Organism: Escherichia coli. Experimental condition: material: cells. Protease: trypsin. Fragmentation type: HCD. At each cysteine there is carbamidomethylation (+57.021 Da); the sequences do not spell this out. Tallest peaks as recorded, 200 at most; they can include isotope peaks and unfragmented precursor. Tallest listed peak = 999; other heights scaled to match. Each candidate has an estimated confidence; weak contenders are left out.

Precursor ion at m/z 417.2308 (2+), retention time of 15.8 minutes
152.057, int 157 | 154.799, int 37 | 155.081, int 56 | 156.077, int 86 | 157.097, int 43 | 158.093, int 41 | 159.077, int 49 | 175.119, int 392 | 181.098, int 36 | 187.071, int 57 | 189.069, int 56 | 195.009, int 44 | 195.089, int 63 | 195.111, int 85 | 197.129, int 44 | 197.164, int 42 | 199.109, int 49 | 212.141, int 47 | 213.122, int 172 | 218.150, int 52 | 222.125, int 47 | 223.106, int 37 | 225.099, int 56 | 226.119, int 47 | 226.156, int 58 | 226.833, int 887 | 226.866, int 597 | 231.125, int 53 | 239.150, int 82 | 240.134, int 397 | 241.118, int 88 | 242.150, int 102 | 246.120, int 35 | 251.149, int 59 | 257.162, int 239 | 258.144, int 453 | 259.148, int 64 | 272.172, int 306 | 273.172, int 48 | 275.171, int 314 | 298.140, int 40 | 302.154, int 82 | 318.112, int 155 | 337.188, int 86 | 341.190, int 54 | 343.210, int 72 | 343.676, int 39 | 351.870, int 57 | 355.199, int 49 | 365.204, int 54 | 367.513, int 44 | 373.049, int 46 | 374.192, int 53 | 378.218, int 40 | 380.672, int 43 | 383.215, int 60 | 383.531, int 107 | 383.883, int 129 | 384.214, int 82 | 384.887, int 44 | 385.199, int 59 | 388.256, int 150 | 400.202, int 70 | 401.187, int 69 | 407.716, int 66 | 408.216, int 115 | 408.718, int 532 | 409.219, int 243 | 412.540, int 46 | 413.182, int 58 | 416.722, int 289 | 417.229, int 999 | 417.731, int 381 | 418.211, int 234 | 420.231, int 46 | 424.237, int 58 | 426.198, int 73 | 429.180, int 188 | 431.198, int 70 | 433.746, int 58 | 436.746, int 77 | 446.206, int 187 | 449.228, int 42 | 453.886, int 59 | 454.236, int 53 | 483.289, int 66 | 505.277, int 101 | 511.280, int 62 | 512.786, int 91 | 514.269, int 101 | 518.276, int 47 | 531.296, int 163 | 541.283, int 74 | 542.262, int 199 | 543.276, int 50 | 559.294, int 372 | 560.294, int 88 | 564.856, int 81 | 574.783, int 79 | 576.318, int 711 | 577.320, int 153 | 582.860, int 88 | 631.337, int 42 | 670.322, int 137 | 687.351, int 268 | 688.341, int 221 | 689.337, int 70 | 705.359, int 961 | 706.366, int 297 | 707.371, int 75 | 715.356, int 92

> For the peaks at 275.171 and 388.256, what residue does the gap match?
A residue mass of 113.084, that of leucine or isoleucine (L/I), matches the observed gap of 113.085.

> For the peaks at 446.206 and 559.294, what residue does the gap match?
The residue mass of leucine or isoleucine (L/I) is 113.084, which matches the gap of 113.088.

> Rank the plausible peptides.
KEGMIQK
P(correct): 99%

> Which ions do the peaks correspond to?
417.23 (parent^2+), 705.36 (y6), 576.32 (y5), 408.72 (parent-NH3^2+), 258.14 (b2), 240.13 (b2-H2O), 417.73 (parent^2+ iso1), 559.29 (b5), 275.17 (y2), 706.37 (y6 iso1), 687.35 (b6), 409.22 (parent-NH3^2+ iso1), 257.16 (y2-H2O), 418.21 (a4), 688.34 (y6-NH3), 542.26 (b5-NH3), 429.18 (b4-NH3), 446.21 (b4), 531.30 (a5), 318.11 (internal EGM), 577.32 (y5 iso1), 388.26 (y3), 670.32 (b6-NH3), 242.15 (internal IQ), 241.12 (b2-NH3), 560.29 (b5 iso1), 302.15 (internal GMI), 707.37 (y6 iso2), 541.28 (b5-H2O), 431.20 (internal EGMI), 259.15 (b2 iso1), 187.07 (internal EG), 189.07 (internal GM), 159.08 (internal EG-CO), 298.14 (b3-NH3)

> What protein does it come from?
Spermidine/putrescine-binding periplasmic protein (potD, P0AFK9), residues 92 to 98.